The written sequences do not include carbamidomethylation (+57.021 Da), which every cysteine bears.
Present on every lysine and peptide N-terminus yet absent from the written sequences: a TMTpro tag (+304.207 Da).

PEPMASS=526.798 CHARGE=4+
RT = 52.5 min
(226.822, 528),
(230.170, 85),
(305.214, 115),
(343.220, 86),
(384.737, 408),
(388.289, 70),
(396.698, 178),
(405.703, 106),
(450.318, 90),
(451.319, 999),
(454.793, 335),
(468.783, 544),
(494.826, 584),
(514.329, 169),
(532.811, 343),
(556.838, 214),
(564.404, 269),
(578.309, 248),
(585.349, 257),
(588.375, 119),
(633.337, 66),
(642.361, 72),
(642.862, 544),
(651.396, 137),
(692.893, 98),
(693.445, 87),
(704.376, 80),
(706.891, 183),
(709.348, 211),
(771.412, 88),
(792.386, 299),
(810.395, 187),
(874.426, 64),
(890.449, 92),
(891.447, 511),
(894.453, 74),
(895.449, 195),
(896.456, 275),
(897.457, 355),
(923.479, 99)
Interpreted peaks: y1 +K at 451.319, y2 +H at 588.375, y3^2+ +P at 343.220, b3 +DGT at 578.309, b4 +M at 709.348, b5 +T at 810.395, b6 +L at 923.479, y4-18^2+ at 384.737, y6-18^2+ at 468.783, y8-18^2+ at 532.811, b5-18 at 792.386, tag ion at 305.214
Leading candidate: DGTMTLVGAPATPHK
Probability: 99%
Modified residues: only the fixed ones | Precursor neutral mass: 2103.163 Da

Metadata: Proteins were cut into peptides with trypsin. Instrument: Orbitrap Fusion Lumos.